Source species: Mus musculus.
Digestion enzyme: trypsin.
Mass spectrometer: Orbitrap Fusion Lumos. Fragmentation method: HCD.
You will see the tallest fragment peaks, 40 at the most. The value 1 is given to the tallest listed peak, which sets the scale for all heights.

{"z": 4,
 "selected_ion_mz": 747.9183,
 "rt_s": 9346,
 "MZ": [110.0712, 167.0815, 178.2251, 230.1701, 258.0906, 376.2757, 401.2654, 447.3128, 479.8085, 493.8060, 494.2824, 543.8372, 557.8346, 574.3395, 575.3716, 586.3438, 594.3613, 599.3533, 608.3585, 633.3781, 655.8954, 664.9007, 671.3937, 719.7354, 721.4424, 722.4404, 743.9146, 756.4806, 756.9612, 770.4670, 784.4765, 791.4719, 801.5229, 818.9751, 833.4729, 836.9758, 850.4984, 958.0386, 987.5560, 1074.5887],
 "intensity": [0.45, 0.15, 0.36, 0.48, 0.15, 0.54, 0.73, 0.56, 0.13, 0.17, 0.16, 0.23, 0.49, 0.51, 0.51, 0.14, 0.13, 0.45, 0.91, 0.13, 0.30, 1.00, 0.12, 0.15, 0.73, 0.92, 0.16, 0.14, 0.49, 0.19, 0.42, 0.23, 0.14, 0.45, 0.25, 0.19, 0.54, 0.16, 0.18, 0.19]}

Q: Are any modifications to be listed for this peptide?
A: Yes, report a TMT 6/10/11-plex tag on the N-terminus, a TMT 6/10/11-plex tag on K1, carbamidomethylation on C11 and a TMT 6/10/11-plex tag on K20.

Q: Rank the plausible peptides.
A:
  (+229.16)-K(+229.16)VDGQQTIIAC(+57.02)IESHQFQAK(+229.16) (0.99)

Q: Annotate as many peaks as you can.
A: 110.0712 H immonium, 230.1701 whole tag, 376.2757 y1+, 401.2654 b3++, 447.3128 y2+, 493.8060 b5++, 494.2824 y6++, 557.8346 b6++, 575.3716 y3+, 599.3533 b7-H2O++, 608.3585 b7++, 655.8954 b8-H2O++, 664.9007 b8++, 721.4424 b9++, 722.4404 y4+, 756.9612 b10++, 801.5229 b3+, 833.4729 y5-NH3+, 836.9758 b11++, 850.4984 y5+, 958.0386 b13++, 987.5560 y6+, 1074.5887 y7+

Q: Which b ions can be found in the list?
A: b3, b5, b6, b7, b8, b9, b10, b11 and b13.